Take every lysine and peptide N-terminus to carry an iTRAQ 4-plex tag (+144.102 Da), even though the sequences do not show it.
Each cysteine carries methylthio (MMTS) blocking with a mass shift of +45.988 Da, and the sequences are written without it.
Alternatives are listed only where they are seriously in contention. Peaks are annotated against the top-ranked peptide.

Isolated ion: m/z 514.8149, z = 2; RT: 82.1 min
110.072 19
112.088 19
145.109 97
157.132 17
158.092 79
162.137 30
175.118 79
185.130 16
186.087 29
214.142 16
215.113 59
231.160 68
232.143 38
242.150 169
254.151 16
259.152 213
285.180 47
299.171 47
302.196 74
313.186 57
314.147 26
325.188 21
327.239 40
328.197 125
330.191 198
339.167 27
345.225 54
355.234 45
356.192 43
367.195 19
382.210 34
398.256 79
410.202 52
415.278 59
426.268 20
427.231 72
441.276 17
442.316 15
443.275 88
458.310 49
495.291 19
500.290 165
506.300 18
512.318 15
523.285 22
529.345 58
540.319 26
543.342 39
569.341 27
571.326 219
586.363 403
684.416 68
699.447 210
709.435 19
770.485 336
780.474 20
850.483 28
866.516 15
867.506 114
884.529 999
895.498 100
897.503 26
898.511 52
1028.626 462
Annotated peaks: Imm-R-NH3 at 112.088, whole tag at 145.109, int. AI-CO at 157.132, y1-NH3 at 158.092, y1 at 175.118, int. AI at 185.130, y2-NH3 at 215.113, a1 at 231.160, y2 at 232.143, int. AIG at 242.150, b1 at 259.152, y6-NH3^2 at 285.180, a2 at 302.196, int. AIGA at 313.186, y3-NH3 at 328.197, b2 at 330.191, y3 at 345.225, int. IGAI at 355.234, a3 at 415.278, y4-NH3 at 441.276, b3 at 443.275, y4 at 458.310, b4 at 500.290, p-NH3^2 at 506.300, y5-NH3 at 512.318, y5 at 529.345, y6-NH3 at 569.341, b5 at 571.326, y6 at 586.363, b6 at 684.416, y7 at 699.447, y8 at 770.485, b7-NH3 at 780.474, p at 1028.626
Best match: NAIGAILGR (almost certain)
Modified residues: only the fixed ones
Calculated mass: 1027.6260 Da
Precursor error: -10.5 ppm
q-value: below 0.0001
From protein: Nucleoside diphosphate kinase (ndk, B5EJE9)
Organism: Acidithiobacillus ferrooxidans

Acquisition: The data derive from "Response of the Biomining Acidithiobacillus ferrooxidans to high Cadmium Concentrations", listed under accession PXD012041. The biological source of the sample is Acidithiobacillus ferrooxidans ATCC 53993. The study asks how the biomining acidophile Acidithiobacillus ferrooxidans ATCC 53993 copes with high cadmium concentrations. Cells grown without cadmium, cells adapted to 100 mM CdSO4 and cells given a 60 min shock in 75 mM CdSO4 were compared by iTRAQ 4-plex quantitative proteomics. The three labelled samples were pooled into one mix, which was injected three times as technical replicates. Experimental condition: strain: ATCC 53993; material: cells; itraq mix: control (114), adapted to 100 mM CdSO4 (115), 60 min shock in 75 mM CdSO4 (116). The digest was prepared with trypsin. Measured on TripleTOF 5600.